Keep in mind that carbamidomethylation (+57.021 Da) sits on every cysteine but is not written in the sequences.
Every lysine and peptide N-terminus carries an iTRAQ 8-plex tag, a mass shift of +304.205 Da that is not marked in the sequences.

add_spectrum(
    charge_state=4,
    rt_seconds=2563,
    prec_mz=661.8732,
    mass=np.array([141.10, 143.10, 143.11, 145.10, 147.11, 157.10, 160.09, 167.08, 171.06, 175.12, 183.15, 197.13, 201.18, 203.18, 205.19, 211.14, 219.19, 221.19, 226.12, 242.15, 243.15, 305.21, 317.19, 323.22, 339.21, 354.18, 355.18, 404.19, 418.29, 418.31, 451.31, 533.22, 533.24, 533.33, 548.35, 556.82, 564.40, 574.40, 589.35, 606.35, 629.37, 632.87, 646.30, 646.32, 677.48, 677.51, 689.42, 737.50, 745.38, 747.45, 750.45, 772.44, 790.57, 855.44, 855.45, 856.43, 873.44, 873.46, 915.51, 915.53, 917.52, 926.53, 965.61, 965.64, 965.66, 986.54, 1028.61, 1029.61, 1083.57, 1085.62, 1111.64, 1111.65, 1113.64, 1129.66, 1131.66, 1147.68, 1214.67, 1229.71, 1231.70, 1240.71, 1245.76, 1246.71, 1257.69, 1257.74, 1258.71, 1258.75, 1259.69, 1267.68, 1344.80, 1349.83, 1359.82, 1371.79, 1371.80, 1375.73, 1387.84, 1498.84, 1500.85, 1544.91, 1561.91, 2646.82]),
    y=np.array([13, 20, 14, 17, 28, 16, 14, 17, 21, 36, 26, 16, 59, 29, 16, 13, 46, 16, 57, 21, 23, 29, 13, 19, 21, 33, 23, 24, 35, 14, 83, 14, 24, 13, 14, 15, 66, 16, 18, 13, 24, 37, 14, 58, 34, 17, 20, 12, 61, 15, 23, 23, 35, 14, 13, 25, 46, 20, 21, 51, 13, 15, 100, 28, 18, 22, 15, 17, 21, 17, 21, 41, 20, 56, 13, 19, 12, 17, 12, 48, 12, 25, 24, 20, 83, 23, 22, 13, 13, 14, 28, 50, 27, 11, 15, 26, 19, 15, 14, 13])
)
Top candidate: KLDPDSIPSPIQVIENDR
Reliability: 0.99
Elemental formula: C102[13C]14H194N30[15N]2O37; Monoisotopic mass: 2643.4693 Da; Cleavages seen: 13 of 17; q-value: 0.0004; Protein: SEC24 homolog D, COPII coat complex component (Sec24d, Q6NXL1); Organism: Mus musculus; Measured neutral mass: 2643.464 Da; Residues the ladder does not order: L2-D3, P4-D5, P8-S9, N16-D17
Peak identities:
mz,ion
965.61,b3+
745.38,y6+
646.32,y5+
873.44,y7+
632.87,b6++
175.12,y1+
305.21,intact tag
1359.82,b7-H2O+
1246.71,b6-H2O+
856.43,y7-NH3+
533.24,y4+
404.19,y3+
772.44,b9-H2O++
986.54,y8+
1083.57,y9+
689.42,b7++
589.35,b5++
855.44,y7-H2O+
1561.91,b9+
1267.68,y11+
737.50,b1+
Probable second peptide in the scan: LRPEDITQIQPQQLLLK (4+), giving y2+ 564.40, b2+ 574.40, y3+ 677.48, y4+ 790.57, b6+ 1028.61, b7+ 1129.66, b10+ 1498.84

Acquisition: Sample organism: Mus musculus. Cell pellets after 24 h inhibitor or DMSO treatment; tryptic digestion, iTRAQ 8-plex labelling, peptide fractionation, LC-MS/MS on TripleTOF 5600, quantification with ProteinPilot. The sample: material: cultured fibroblast cells; time: 24 h treatment; medium: DMEM with 10% fetal bovine serum; mixed in run: normal NIH-3T3 and Ras-transformed NIH-3T3 cells treated with vehicle (DMSO), geldanamycin, PU-H71 or pochoxime A. The enzyme used for digestion was trypsin. Mass spectrometer: TripleTOF 5600.